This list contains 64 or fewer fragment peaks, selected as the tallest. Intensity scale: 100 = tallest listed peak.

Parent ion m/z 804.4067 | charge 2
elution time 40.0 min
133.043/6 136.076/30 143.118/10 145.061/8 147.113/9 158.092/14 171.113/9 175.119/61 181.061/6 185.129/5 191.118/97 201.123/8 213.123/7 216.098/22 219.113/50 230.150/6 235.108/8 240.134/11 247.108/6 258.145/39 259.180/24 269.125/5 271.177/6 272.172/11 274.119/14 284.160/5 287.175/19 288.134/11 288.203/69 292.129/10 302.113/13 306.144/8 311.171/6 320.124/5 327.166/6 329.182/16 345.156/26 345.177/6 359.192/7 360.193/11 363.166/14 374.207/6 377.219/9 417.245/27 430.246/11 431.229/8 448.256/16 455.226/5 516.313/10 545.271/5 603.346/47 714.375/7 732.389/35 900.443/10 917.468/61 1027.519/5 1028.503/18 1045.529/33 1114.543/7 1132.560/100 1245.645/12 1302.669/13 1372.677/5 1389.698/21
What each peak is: 175.119 y1; 288.203 y2; 417.245 y3; 516.313 y4; 603.346 y5; 732.389 y6; 917.468 y8; 1045.529 y9; 1132.560 y10; 1245.645 y11; 1302.669 y12; 1389.698 y13; 219.113 b2; 306.144 b3; 363.166 b4; 158.092 y1-NH3; 271.177 y2-NH3; 714.375 y6-H2O; 900.443 y8-NH3; 1027.519 y9-H2O; 1028.503 y9-NH3; 1114.543 y10-H2O; 1372.677 y13-NH3; 288.134 b3-H2O; 345.156 b4-H2O; 545.271 b6-H2O; 191.118 a2; 143.118 internal-GL-CO; 145.061 internal-SG; 171.113 internal-GL; 201.123 internal-LS; 216.098 internal-SQ; 235.108 internal-FS; 240.134 internal-SGL-H2O; 258.145 internal-SGL; 274.119 internal-FSG-H2O; 292.129 internal-FSG; 311.171 internal-LSQ-H2O; 329.182 internal-LSQ; 345.177 internal-SGLS
Assignment: AFSGLSQNAESVELR
Certainty: 0.99
Elemental formula: C68H110N20O25
Calculated monoisotopic mass: 1606.7951 Da
Precursor error: +2.3 ppm
Matched intensity: 80%
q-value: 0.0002
Protein: Thrombospondin-4 (THBS4, F7E0P3)
Order taken from the database: A1-F2, N8-A9

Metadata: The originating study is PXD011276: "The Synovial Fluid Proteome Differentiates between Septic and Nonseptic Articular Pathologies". Source organism: Equus caballus. The sample: material: synovial fluid; health: osteoarthritis; extract: ProteoMiner low-abundance protein enrichment, on-bead tryptic digest. Proteins were subjected to digestion with trypsin. MS instrument: Q Exactive.